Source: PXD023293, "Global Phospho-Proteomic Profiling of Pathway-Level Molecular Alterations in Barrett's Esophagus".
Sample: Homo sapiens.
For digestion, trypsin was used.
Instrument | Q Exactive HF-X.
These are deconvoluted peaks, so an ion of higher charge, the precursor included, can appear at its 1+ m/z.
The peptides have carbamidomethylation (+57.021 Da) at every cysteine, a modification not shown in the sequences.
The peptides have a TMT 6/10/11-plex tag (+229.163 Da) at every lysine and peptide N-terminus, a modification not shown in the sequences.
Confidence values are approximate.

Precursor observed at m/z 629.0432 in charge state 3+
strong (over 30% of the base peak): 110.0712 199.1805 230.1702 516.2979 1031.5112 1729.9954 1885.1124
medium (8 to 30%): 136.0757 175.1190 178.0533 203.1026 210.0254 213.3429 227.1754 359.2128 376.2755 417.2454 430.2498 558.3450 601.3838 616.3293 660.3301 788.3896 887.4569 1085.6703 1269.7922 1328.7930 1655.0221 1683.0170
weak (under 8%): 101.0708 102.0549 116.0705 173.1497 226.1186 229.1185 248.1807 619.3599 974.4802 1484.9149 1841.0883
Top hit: EAWPGKKPTPS
Confidence: fair
Also possible: nothing close
Interpreted peaks:
* 102.0549 = imm E
* 203.1026 = y2
* 230.1702 = intact tag
* 359.2128 = b1
* 430.2498 = b2
* 616.3293 = b3
* 1269.7922 = y8
* 1484.9149 = b7
* 1655.0221 = a9
* 1683.0170 = b9
* 1885.1124 = prec